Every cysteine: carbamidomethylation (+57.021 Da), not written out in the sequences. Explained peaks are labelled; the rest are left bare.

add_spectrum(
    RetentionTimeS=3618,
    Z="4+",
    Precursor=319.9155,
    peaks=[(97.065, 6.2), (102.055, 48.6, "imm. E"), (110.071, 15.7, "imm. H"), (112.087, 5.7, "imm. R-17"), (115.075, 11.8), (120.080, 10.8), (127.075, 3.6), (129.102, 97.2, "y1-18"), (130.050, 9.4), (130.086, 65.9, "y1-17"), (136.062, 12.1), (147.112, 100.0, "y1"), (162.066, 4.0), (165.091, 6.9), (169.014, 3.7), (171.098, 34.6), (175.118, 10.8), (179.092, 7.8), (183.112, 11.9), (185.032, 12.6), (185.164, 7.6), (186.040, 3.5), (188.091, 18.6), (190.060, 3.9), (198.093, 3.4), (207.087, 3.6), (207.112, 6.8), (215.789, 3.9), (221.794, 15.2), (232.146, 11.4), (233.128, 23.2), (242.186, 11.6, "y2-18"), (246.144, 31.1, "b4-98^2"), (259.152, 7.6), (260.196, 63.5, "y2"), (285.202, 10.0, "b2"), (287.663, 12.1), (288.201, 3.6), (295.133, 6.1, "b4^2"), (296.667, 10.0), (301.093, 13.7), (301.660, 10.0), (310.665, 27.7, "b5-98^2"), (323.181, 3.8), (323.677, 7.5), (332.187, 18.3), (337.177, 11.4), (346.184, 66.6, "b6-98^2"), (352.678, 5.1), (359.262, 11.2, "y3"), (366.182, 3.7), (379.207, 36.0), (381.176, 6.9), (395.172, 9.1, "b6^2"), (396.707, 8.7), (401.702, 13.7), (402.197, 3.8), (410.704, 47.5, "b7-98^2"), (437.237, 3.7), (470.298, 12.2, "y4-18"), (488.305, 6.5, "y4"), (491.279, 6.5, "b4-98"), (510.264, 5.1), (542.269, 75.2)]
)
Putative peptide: RKS[Phospho]HEAEVLK - 99%
Error: -0.6 ppm
Intensity explained: 56%
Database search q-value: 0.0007
Precursor neutral mass: 1275.633 Da
Stretches of unproven order: R1-K2, S3-H4, E5-A6

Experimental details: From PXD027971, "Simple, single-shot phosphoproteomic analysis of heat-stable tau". The study's record names Macaca mulatta and Rattus norvegicus. The protease here was trypsin. For these measurements the instrument was Q Exactive.